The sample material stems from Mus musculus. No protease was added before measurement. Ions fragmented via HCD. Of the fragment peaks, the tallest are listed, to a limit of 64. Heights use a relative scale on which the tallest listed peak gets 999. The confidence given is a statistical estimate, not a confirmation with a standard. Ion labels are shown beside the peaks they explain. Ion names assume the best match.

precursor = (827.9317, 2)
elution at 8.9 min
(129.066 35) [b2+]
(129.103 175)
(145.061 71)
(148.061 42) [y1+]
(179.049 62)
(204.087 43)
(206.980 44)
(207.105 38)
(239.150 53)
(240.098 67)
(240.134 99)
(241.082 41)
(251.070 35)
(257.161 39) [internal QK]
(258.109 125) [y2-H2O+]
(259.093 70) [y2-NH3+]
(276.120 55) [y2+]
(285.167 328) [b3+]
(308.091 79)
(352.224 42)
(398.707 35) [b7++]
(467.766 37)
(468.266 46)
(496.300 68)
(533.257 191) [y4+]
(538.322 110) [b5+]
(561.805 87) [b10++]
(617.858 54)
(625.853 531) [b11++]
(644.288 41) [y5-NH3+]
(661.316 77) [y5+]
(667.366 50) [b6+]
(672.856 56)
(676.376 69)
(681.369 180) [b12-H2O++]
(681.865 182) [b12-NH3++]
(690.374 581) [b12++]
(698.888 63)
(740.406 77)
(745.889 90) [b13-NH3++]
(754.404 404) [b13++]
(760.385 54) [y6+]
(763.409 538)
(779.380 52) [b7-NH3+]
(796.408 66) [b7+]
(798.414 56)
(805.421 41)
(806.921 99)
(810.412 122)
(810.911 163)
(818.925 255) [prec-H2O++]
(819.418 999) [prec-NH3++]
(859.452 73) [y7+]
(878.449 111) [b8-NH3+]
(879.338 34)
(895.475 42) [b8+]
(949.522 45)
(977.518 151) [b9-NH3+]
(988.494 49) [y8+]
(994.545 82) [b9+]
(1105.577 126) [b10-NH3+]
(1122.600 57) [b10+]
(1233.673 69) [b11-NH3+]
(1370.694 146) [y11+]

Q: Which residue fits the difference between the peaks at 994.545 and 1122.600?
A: The gap is 128.055, which matches glutamine (Q), residue mass 128.059.

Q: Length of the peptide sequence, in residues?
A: The peptide has 14 residues.

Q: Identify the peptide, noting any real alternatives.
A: GARPREEVVQKEQE
Conf.: very high, 99%